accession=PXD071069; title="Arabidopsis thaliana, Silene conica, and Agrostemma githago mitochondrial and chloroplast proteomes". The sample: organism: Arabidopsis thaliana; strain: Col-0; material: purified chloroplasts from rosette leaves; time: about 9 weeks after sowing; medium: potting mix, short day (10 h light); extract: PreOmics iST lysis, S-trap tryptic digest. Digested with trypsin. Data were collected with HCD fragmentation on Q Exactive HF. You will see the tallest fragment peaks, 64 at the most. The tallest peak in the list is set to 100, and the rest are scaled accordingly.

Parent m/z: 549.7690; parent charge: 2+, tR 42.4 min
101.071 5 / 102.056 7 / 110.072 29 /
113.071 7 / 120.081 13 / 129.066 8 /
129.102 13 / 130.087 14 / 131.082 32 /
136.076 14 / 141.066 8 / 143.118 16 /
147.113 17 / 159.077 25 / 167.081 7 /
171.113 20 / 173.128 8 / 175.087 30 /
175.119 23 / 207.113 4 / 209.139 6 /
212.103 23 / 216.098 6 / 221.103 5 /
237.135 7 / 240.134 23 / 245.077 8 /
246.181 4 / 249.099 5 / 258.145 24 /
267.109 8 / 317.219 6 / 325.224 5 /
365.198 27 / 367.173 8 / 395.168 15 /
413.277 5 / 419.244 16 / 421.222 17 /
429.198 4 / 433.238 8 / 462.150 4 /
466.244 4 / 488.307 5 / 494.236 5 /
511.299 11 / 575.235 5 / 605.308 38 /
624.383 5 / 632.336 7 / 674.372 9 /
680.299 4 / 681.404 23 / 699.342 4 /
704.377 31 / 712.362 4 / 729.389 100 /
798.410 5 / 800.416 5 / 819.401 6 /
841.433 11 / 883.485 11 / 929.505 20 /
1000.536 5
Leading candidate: GAEHVADMLR
Conf.: 99%
Other candidates: -
Elemental formula: C45H75N15O15S
Calculated monoisotopic mass: 1097.5288 Da
Precursor mass error: -4.8 ppm
Matched intensity: 26%
Backbone bonds with an ion: 6 of 9
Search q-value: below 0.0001
Fragment annotation:
a(2)	101.071
immonium E	102.056
immonium H	110.072
b(2)	129.066
y(1)	175.119
a(4)	367.173
b(4)	395.168
y(3)	419.244
y(7)(2+)	421.222
a(5)	466.244
b(5)	494.236
y(5)	605.308
b(7)	680.299
y(6)	704.377
y(7)	841.433